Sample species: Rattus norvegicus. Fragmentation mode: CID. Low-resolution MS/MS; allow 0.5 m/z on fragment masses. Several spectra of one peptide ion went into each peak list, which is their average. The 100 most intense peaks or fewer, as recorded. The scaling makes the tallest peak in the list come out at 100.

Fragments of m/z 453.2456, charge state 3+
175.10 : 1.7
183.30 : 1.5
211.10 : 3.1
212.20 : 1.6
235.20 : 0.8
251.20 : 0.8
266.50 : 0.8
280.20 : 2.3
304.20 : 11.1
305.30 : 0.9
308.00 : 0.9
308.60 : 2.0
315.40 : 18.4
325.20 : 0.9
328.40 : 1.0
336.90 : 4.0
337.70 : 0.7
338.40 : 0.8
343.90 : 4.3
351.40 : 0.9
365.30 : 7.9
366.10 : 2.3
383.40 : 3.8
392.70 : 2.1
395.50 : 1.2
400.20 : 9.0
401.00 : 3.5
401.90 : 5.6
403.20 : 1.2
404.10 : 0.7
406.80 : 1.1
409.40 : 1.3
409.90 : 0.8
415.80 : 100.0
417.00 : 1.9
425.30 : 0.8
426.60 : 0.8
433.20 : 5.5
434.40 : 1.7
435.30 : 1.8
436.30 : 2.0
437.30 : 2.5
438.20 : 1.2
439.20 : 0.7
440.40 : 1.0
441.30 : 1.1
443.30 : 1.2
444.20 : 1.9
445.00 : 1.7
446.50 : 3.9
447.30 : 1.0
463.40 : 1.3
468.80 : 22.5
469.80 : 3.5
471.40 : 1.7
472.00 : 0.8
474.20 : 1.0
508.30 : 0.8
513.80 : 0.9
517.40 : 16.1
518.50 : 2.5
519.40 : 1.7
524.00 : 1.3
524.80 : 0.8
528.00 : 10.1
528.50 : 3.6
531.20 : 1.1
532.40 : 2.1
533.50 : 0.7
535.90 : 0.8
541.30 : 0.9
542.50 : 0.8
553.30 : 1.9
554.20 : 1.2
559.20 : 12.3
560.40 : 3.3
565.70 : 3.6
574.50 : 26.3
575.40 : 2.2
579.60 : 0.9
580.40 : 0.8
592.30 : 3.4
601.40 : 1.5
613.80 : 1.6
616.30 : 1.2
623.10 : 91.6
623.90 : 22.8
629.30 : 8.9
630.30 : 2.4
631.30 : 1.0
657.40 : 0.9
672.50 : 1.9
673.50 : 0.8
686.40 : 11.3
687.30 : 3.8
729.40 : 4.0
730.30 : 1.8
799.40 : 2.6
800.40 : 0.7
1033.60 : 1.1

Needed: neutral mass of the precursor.
Using (m/z − 1.00728) × 3, the mass is 1356.715 Da.

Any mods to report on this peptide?
No modification to report.

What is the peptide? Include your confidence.
LPNPHLGPVEER
Estimated confidence: 99%
Lower-ranked matches: none close

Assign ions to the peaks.
415.80 (y(11)^3+); 623.10 (y(11)^2+); 574.50 (y(10)^2+); 468.80 (y(8)^2+); 315.40 (y(5)^2+); 517.40 (y(9)^2+); 559.20 (b(5)); 686.40 (y(6)); 304.20 (y(2)); 528.00 (b(10)^2+); 400.20 (y(7)^2+); 629.30 (y(5)); 365.30 (b(7)^2+); 433.20 (y(3)); 343.90 (y(6)^2+); 336.90 (b(6)^2+); 729.40 (b(7)); 687.30 (y(6) isotope); 592.30 (b(11)^2+); 211.10 (b(2)); 799.40 (y(7)); 630.30 (y(5) isotope); 280.20 (b(5)^2+); 532.40 (y(4)); 730.30 (b(7) isotope); 434.40 (y(3) isotope); 800.40 (y(7) isotope); 533.50 (y(4) isotope)

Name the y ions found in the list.
y2, y3, y4, y5, y6, y7, y8, y9, y10 and y11.

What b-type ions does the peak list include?
b2, b5, b6, b7, b10 and b11.

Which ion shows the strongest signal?
What appears at m/z 415.80 is y(11)^3+, namely the last 11 residues (PNPHLGPVEER), charge 3+.

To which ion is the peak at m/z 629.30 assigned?
Assignment for m/z 629.30: y(5), i.e. the last 5 residues (PVEER), charge 1+.